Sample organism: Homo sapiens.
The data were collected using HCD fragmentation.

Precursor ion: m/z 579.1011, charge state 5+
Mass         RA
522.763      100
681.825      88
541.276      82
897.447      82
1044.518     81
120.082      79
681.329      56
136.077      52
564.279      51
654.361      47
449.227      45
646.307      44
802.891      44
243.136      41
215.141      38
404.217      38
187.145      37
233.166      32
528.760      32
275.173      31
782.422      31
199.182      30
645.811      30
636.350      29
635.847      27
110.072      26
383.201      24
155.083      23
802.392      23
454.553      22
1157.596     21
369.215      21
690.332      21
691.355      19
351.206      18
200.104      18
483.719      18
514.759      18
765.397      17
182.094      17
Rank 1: QATISAPHMHAYALELLFDQLHEGAK
Confidence in the match: fairly confident, 90%
Monoisotopic mass: 2890.4436 Da | Share of listed intensity explained: 88% | From protein: Protein-L-isoaspartate(D-aspartate) O-methyltransferase (PCMT1, P22061) | Species: Homo sapiens | Measured neutral mass: 2890.469 Da | Order not fixed by the main ion series: Q1-A2, T3-A13, L14-E15, G24-K26
Fragment ions: 110.072 -> imm. H | 120.082 -> imm. F | 136.077 -> imm. Y | 182.094 -> b2-H2O | 187.145 -> int(TI-CO) | 200.104 -> b2 | 215.141 -> int(TI) | 243.136 -> int(LE) | 275.173 -> y3 | 369.215 -> int(ISAP) | 383.201 -> y7-NH3 2+ | 404.217 -> y4 | 449.227 -> y8 2+ | 522.763 -> y9 2+ | 528.760 -> b10-H2O 2+ | 541.276 -> y5 | 564.279 -> b11-H2O 2+ | 635.847 -> y11 2+ | 636.350 -> y6-H2O | 645.811 -> b12-H2O 2+ | 646.307 -> b12-NH3 2+ | 654.361 -> y6 | 681.329 -> b13-H2O 2+ | 681.825 -> b13-NH3 2+ | 690.332 -> b13 2+ | 765.397 -> y7-NH3 | 782.422 -> y7 | 802.392 -> b15-H2O 2+ | 802.891 -> b15-NH3 2+ | 897.447 -> y8 | 1044.518 -> y9 | 1157.596 -> y10